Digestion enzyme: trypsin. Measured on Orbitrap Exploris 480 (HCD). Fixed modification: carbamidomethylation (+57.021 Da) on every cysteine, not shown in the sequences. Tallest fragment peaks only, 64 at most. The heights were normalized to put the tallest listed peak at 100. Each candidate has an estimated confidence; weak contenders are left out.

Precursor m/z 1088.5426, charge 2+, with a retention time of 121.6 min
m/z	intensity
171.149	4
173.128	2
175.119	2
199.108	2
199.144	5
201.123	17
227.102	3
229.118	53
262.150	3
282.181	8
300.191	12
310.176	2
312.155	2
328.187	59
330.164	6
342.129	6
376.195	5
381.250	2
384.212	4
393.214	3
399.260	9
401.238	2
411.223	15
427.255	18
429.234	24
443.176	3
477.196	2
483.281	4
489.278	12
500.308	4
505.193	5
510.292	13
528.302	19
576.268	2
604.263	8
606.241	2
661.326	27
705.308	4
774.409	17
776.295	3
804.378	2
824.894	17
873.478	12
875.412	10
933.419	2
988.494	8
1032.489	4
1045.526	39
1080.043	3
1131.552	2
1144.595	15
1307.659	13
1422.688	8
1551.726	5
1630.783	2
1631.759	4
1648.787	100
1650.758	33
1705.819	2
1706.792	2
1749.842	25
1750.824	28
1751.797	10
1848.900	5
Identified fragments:
- internal-VV-CO, 171.15
- y1, 175.12
- internal-TP, 199.11
- internal-VV, 199.14
- a2, 201.12
- internal-PE, 227.10
- b2, 229.12
- y2, 262.15
- a3, 300.19
- b3-H2O, 310.18
- b3, 328.19
- internal-PED, 342.13
- y3, 376.20
- a4, 399.26
- b4, 427.26
- internal-EVVT, 429.23
- internal-TPED, 443.18
- y4, 489.28
- a5, 500.31
- internal-PEDY, 505.19
- b5-H2O, 510.29
- b5, 528.30
- internal-PEDYV, 604.26
- y6, 661.33
- y7, 774.41
- y15++, 824.89
- y8, 873.48
- y16++, 875.41
- b9, 1032.49
- y10, 1045.53
- b10, 1131.55
- y11, 1144.60
- y12, 1307.66
- y13, 1422.69
- y14, 1551.73
- y15-H2O, 1630.78
- y15-NH3, 1631.76
- y15, 1648.79
- y16, 1749.84
- y17, 1848.90
Assignment: VEVVTPEDYVGDVIGDLNSR, firm, 99%
Theoretical neutral mass: 2175.0695 Da; Backbone bonds with an ion: 16 of 19; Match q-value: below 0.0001